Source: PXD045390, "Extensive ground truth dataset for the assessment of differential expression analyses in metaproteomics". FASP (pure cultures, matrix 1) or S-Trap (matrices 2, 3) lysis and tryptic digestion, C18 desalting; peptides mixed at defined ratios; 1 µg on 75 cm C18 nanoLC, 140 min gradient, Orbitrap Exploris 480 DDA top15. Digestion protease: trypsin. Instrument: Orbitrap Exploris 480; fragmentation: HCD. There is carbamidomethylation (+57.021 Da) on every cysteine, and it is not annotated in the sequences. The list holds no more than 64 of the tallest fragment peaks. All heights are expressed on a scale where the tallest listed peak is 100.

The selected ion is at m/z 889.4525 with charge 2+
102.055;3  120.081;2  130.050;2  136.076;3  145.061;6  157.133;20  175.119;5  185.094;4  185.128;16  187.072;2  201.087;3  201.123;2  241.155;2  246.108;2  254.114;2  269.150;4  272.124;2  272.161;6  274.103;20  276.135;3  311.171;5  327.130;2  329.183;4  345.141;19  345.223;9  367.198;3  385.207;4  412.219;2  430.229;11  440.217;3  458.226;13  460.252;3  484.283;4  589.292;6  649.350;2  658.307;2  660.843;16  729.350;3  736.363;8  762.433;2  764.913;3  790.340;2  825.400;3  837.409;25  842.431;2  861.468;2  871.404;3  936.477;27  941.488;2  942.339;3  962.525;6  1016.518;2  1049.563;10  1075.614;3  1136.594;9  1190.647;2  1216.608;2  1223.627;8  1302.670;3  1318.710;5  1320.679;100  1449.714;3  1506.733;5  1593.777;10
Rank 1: AISGEPSSIVTFEDGLR
Match probability: 0.99
Close rivals: n/a
Modified residues: none
Mass error: +0.6 ppm
Share of listed intensity explained: 80%
Cleavages seen: 14 of 16
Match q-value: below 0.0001
Observed mass: 1776.890 Da
Order taken from the database: A1-I2, G15-L16
Labelled peaks: 102.055 = imm(E), 120.081 = imm(F), 145.061 = internal SG, 157.133 = a2, 175.119 = y1, 185.094 = internal PS, 185.128 = b2, 187.072 = internal GE, 201.123 = internal IS, 254.114 = internal PSS-H2O, 272.124 = internal PSS, 272.161 = b3, 274.103 = internal SGE, 311.171 = b4-H2O, 329.183 = b4, 345.223 = y3, 385.207 = internal PSSI, 430.229 = a5, 440.217 = b5-H2O, 458.226 = b5, 460.252 = y4, 589.292 = y5, 660.843 = y12 2+, 736.363 = y6, 837.409 = y7, 842.431 = b9, 936.477 = y8, 941.488 = b10, 1049.563 = y9, 1136.594 = y10, 1223.627 = y11, 1302.670 = y12-H2O, 1320.679 = y12, 1449.714 = y13, 1506.733 = y14, 1593.777 = y15